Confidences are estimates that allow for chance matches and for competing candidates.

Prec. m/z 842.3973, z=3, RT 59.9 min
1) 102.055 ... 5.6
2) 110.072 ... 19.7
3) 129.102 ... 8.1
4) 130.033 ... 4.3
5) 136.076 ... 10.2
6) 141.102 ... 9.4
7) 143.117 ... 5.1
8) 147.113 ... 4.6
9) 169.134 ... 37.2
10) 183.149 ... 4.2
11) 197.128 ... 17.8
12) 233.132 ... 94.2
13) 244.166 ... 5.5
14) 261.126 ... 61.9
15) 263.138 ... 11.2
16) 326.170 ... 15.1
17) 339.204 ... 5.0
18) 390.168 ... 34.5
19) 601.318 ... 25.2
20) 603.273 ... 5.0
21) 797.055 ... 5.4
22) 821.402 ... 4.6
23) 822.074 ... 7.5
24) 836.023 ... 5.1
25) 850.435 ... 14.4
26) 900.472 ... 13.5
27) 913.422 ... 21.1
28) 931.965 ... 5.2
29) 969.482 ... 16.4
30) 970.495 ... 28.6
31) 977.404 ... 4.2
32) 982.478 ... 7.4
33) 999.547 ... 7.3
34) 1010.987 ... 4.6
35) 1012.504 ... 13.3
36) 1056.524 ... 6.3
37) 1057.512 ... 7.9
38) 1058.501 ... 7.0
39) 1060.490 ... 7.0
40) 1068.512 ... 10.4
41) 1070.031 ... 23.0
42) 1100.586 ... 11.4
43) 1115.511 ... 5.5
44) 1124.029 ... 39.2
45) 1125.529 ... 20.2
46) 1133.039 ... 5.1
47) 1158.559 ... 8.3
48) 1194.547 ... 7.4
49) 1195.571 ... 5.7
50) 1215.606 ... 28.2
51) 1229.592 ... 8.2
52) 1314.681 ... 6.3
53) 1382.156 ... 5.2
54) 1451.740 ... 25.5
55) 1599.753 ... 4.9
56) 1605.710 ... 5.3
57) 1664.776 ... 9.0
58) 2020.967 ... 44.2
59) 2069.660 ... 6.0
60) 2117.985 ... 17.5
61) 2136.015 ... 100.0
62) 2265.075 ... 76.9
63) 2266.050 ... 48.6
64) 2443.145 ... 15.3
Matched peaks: 147.113 -> y1, 601.318 -> y5, 900.472 -> y8, 999.547 -> y9, 1100.586 -> y10, 1215.606 -> y11, 1314.681 -> y12, 1451.740 -> y13, 850.435 -> y15++, 931.965 -> y16++, 982.478 -> y17++, 2020.967 -> y18, 1010.987 -> y18++, 2136.015 -> y19, 1068.512 -> y19++, 2265.075 -> y20, 1133.039 -> y20++, 261.126 -> b2, 390.168 -> b3, 129.102 -> y1-H2O, 2117.985 -> y19-H2O, 1124.029 -> y20-H2O++, 197.128 -> b2-CH4SO, 326.170 -> b3-CH4SO, 233.132 -> a2, 102.055 -> immonium E, 110.072 -> immonium H, 136.076 -> immonium Y
Suggested sequence: M[Oxidation]LEN[Deamidated]GTYTFHVDTVGNKPDELK
Conf.: 0.90
Modifications: oxidation on M1 and deamidation on N4
Formula: C110H169N27O39S
Precursor error: -3.6 ppm
Explained intensity: 64%
Backbone bonds with an ion: 14 of 21
Protein match: AT14039p (Pykl4, Q9VVH0)
Protein positions: 93-114
Species: Drosophila melanogaster
Measured neutral mass: 2524.170 Da

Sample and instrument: This sample is of Drosophila melanogaster origin. Proteomic analysis of sperm isolated from seminal vesicles of Drosophila melanogaster males to expand the sperm proteome. Sperm came from 7-day-old virgin and mated males, about 300 males pooled per replicate, with two biological replicates per condition planned. Experimental condition: strain: w1118; material: sperm from seminal vesicles; time: 7 days old; medium: cornmeal medium. Proteins were digested with trypsin. Note that the instrument was Q Exactive.